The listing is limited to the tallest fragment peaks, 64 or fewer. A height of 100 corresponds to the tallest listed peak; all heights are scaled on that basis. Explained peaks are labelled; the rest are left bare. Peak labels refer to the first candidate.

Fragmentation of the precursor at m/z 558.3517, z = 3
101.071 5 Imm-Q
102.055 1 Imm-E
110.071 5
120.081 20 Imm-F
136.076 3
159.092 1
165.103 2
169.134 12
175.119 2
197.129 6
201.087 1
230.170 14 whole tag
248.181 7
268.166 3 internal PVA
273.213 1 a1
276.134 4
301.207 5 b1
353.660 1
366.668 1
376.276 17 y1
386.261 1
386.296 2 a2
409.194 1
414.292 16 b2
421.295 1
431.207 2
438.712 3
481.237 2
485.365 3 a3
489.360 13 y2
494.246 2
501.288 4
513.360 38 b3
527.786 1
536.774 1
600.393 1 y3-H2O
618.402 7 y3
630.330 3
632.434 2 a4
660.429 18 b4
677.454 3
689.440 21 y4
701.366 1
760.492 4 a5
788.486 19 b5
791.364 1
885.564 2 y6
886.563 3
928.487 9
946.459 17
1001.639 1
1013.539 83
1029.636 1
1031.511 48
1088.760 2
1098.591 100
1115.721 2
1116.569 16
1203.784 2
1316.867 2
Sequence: (+229.16)-ALVFQPVAELK(+229.16) (confidence 99%)
Modified residues: a TMT 6/10/11-plex tag on the N-terminus and a TMT 6/10/11-plex tag on K11; Precursor mass error: +0.2 ppm; Cleavages seen: 9 of 10; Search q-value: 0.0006; Source protein: ATP-dependent 6-phosphofructokinase, muscle type (PFKM, P08237); Position in protein: 717-727; Species: Homo sapiens; Stretches of unproven order: P6-V7

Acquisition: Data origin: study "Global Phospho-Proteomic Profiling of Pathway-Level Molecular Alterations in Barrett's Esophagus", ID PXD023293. The analysed material came from Homo sapiens. Conditions of this sample: material: esophageal biopsy; multiplexed: Barrett's esophagus, paired adjacent normal and non-Barrett's control biopsies. The peptides come from proteins digested with trypsin. Acquisition instrument: Q Exactive HF-X. The peak lists were processed by MaxQuant, which moves fragments of known charge to their 1+ m/z.